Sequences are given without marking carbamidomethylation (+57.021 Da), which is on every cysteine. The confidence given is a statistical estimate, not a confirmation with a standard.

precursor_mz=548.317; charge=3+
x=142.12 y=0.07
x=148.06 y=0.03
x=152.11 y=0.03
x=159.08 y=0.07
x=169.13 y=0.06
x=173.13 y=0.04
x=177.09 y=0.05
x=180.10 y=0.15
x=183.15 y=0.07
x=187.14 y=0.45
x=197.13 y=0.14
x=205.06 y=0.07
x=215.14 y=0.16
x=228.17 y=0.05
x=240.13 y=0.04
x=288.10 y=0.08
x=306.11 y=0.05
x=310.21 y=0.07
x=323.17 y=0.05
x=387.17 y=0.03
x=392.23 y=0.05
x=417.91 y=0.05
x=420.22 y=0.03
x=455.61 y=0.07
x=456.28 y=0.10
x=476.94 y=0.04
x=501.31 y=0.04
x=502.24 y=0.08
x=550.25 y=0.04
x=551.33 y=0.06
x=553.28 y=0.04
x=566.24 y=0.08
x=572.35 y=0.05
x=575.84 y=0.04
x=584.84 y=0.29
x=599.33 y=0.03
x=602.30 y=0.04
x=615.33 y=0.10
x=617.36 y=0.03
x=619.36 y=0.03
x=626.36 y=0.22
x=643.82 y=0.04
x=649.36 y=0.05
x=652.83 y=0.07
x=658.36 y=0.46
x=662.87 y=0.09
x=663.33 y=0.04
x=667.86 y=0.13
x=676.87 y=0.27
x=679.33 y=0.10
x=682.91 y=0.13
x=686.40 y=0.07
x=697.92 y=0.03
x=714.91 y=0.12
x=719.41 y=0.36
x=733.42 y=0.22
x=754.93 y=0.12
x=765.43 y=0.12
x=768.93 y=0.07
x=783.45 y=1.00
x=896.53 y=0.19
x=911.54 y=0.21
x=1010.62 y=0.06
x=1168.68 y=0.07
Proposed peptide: ITIM[+15.9949]GTVKPNANRIV [near certain]
PTMs: oxidation on M4 | Calculated monoisotopic mass: 1641.9236 Da | Explained intensity: 59% | Backbone bonds with an ion: 10 of 14 | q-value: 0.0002 | Protein's organism: Mus musculus | Measured neutral mass: 1641.929 Da | Order taken from the database: G5-T6, N12-V15
Assignments:
m/z 159.08: GT internal
m/z 187.14: a2
m/z 197.13: b2-H2O
m/z 205.06: M[+15.9949]G internal
m/z 215.14: b2
m/z 228.17: VK internal
m/z 288.10: M[+15.9949]GT-H2O internal
m/z 306.11: M[+15.9949]GT internal
m/z 310.21: b3-H2O
m/z 392.23: y7++
m/z 456.28: y8++
m/z 476.94: y13+++
m/z 501.31: y4
m/z 553.28: PNANR internal
m/z 572.35: y5
m/z 575.84: y11-H2O++
m/z 584.84: y11++
m/z 626.36: y12-CH4SO++
m/z 649.36: y12-H2O++
m/z 658.36: y12++
m/z 682.91: y13-CH4SO++
m/z 686.40: y6
m/z 714.91: y13++
m/z 765.43: y14++
m/z 783.45: y7
m/z 911.54: y8
m/z 1010.62: y9
m/z 1168.68: y11

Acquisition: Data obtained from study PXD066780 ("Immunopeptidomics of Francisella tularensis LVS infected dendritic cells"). Measurement was carried out with no protease digestion. Instrument for these spectra: Q Exactive.